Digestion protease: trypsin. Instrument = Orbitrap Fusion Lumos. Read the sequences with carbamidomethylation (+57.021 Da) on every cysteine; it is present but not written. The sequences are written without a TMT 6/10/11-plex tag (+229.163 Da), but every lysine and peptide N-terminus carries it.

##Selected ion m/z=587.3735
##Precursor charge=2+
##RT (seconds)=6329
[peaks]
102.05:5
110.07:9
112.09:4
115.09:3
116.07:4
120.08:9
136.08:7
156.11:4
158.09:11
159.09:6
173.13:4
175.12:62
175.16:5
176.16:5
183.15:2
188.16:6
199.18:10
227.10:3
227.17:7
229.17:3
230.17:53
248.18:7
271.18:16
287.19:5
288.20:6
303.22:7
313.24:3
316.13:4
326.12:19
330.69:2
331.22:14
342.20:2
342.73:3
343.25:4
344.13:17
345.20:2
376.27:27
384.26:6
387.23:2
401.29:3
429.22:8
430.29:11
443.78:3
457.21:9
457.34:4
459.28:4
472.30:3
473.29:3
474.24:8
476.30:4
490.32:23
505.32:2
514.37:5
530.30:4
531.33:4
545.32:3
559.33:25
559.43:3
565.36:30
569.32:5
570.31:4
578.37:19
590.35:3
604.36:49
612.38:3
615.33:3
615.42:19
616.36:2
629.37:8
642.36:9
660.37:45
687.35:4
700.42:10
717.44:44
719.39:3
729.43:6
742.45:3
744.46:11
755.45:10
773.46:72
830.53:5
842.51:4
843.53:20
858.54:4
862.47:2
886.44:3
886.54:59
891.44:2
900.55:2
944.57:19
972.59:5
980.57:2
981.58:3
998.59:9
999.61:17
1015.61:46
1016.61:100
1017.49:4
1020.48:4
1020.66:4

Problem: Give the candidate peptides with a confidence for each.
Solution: TVETLLLR (confidence 99%)

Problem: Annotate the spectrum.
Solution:
| m/z | ion |
|---|---|
| 175.12 | y1 |
| 288.20 | y2 |
| 401.29 | y3 |
| 514.37 | y4 |
| 615.42 | y5 |
| 744.46 | y6 |
| 843.53 | y7 |
| 331.22 | b1 |
| 430.29 | b2 |
| 559.33 | b3 |
| 660.37 | b4 |
| 773.46 | b5 |
| 886.54 | b6 |
| 158.09 | y1-NH3 |
| 271.18 | y2-NH3 |
| 384.26 | y3-NH3 |
| 642.36 | b4-H2O |
| 755.45 | b5-H2O |
| 303.22 | a1 |
| 531.33 | a3 |
| 858.54 | a6 |
| 578.37 | parent-H2O(2+) |
| 102.05 | Imm-E |
| 112.09 | Imm-R-NH3 |
| 230.17 | intact tag |

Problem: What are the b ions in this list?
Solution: b1, b2, b3, b4, b5 and b6.

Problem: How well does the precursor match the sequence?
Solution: Against the calculated m/z of 587.3739, the error is -0.6 ppm.

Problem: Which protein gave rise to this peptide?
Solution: Acyl-CoA dehydrogenase family member 9 (ACAD9, A0ABI7WV24), residues 511 to 518.

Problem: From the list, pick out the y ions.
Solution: y1, y2, y3, y4, y5, y6 and y7.